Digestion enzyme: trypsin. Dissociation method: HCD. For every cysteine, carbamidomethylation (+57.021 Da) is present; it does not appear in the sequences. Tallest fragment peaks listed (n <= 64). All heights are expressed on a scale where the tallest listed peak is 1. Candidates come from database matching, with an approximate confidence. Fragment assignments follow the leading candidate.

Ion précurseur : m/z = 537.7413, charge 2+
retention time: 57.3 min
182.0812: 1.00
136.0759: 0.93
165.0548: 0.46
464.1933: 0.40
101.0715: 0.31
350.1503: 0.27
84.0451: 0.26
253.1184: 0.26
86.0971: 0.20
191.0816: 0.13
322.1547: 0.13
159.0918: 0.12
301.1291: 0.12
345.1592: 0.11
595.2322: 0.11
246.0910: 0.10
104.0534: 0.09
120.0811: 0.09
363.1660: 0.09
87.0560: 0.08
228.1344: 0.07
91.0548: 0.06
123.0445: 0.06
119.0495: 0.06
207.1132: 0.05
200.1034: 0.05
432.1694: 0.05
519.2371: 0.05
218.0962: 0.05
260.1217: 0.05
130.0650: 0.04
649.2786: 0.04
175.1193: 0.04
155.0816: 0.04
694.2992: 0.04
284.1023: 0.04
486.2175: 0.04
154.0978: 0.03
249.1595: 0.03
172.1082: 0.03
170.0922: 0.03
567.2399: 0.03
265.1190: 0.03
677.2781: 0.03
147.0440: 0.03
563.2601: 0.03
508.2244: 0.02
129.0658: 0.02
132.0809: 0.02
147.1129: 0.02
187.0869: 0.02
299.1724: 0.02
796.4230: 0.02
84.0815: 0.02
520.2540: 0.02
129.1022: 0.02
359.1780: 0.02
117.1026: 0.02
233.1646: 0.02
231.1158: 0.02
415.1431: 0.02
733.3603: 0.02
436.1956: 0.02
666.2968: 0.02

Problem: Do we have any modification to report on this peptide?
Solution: The answer is no.

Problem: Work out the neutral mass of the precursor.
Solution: First m/z − 1.00728, then × 2: 1073.468 Da.

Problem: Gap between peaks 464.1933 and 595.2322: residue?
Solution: Measured gap 131.0389 versus residue mass 131.0405: a match to methionine (M).

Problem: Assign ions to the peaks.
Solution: 84.0451: imm(Q-NH3), 87.0560: imm(N), 101.0715: imm(Q), 104.0534: imm(M), 136.0759: imm(Y), 159.0918: imm(W), 172.1082: int. QA-CO, 182.0812: y1, 200.1034: int. QA, 218.0962: int. NM-CO, 228.1344: int. VQ, 231.1158: int. MV, 246.0910: int. NM, 253.1184: y2, 299.1724: int. VQA, 301.1291: int. WN, 322.1547: a2, 345.1592: int. NMV, 350.1503: b2, 359.1780: int. MVQ, 363.1660: y3-H2O, 432.1694: int. WNM, 436.1956: a3, 464.1933: b3, 567.2399: a4, 595.2322: b4, 677.2781: b5-NH3, 694.2992: b5

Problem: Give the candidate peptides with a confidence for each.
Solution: YWNMVQAY
Confidence in the match: 0.98

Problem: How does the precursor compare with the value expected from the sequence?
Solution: The expected m/z is 537.7393, making the error +3.7 ppm.